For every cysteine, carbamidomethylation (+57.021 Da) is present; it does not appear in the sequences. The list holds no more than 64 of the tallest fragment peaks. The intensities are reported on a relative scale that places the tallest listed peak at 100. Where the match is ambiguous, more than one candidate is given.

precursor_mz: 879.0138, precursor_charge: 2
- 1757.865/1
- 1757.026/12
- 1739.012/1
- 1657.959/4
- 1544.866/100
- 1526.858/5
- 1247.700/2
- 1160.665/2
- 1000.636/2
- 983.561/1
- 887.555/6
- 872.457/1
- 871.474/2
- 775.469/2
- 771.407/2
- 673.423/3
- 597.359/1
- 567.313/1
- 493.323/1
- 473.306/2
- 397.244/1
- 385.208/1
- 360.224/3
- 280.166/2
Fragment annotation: 360.224: y3; 473.306: y4; 673.423: y6; 887.555: y8; 1000.636: y9; 1160.665: y10; 1247.700: y11; 1544.866: y14; 1657.959: y15; 397.244: b4; 597.359: b6; 983.561: b9; 1526.858: y14-H2O; 1757.026: parent; 385.208: int PSLS
Possible identities:
1. VLPSLSCILTSLIVNK, probability 99%
Modifications: only the fixed ones | Molecular formula: C79H141N19O23S | Theoretical neutral mass: 1756.0168 Da | Bond coverage: 11 of 15 | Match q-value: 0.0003 | Protein: FIGNL1-interacting regulator of recombination and mitosis (Firrm, Q3TQQ9) | Location: 740-755 | Neutral mass: 1756.013 Da

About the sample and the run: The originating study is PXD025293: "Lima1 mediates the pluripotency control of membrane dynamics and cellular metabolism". Sample from Mus musculus. Conditions of this sample: treatment: proximity-dependent biotinylation of Lima1 interactors; extract: anti-biotin antibody enrichment of biotinylated peptides. Digestion enzyme: trypsin. Spectrometer: timsTOF Pro. These are deconvoluted peaks, so an ion of higher charge, the precursor included, can appear at its 1+ m/z.